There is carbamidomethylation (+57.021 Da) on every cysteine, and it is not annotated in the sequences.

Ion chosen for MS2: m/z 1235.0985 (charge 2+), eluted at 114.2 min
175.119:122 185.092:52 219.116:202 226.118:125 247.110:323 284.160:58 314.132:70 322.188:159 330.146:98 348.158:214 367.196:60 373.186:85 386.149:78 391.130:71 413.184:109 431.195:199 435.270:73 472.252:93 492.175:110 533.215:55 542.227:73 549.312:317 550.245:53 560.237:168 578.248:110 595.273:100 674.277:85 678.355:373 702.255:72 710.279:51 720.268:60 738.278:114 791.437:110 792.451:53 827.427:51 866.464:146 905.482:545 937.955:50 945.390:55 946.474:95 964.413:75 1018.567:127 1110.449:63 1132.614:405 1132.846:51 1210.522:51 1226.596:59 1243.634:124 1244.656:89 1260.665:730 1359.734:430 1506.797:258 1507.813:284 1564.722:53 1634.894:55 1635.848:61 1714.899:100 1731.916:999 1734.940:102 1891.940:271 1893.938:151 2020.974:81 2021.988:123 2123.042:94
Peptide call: M[Oxidation]VTTECPQFVQNINIENLFR
Confidence: secure, 99%
PTMs: oxidation on M1
Share of listed intensity explained: 84%
Protein: Protein S100-A8 (S100a8, P27005)
Location: 37-56
Species: Mus musculus
Precursor neutral mass: 2468.182 Da
Explained peaks: 1731.92 = y(14) | 1260.67 = y(10) | 905.48 = y(7) | 1359.73 = y(11) | 1132.61 = y(9) | 678.36 = y(5) | 247.11 = b(2) | 549.31 = y(4) | 1507.81 = y(12) M+1 | 1891.94 = y(15) | 1506.80 = y(12) | 348.16 = b(3) | 219.12 = a(2) | 431.20 = b(4)-H2O | 560.24 = b(5)-H2O | 322.19 = y(2) | 866.46 = y(14)++ | 1018.57 = y(8) | 226.12 = internal PQ | 1243.63 = y(10)-NH3 | 2021.99 = y(16) M+1 | 175.12 = y(1) | 738.28 = b(6) | 791.44 = y(6) | 492.18 = internal TTEC | 578.25 = b(5) | 1714.90 = y(14)-NH3 | 330.15 = b(3)-H2O | 946.47 = y(15)++ | 472.25 = internal PQFV | 674.28 = b(6)-CH4SO | 373.19 = internal PQF | 2020.97 = y(16) | 386.15 = internal CPQ | 435.27 = y(3) | 391.13 = internal TEC | 1110.45 = b(9) | 720.27 = b(6)-H2O | 284.16 = b(3)-CH4SO | 533.22 = internal CPQF | 1564.72 = b(13) | 710.28 = a(6) | 937.96 = y(15)-NH3++

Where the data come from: Derived from Mus musculus. Sample conditions: material: retina; genotype: Pde6b rd10 homozygous; health: retinitis pigmentosa model; time: postnatal day 38; setting: dark rearing to postnatal day 28, then cyclic light rearing for 9 days; sex: female. Peptides were produced with trypsin as the protease. Spectra from Q Exactive, fragmentation method HCD.